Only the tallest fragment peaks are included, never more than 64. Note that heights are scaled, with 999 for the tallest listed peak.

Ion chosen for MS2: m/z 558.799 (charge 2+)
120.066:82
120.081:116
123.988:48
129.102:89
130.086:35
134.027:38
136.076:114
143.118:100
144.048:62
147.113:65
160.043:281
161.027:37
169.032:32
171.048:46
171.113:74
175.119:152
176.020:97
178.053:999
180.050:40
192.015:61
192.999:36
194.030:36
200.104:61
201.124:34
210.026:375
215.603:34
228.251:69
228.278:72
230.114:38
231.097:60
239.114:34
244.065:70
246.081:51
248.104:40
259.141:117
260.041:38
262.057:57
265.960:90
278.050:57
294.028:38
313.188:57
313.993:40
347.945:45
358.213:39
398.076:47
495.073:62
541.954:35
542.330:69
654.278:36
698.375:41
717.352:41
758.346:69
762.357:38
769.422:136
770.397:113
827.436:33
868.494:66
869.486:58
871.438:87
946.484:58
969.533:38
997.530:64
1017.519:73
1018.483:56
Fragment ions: 120.066 (y1 +T), 762.357 (y6), 946.484 (y8 +AL), 1017.519 (y9 +A), 171.113 (b2 +VA), 769.422 (b7), 868.494 (b8 +V), 997.530 (b9 +E), 231.097 (y2-H2O), 143.118 (a2), 969.533 (a9)
Likeliest peptide: VAALREEVET
Probability correct: 85%
Intensity explained: 15% | Bond coverage: 6 of 9 | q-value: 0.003 | Observed mass: 1115.583 Da | Termini: one end was not made by the enzyme

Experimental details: The specimen is from Temnothorax nylanderi. The peptides come from proteins digested with trypsin. The spectra come from Q Exactive HF, and fragmentation was by HCD.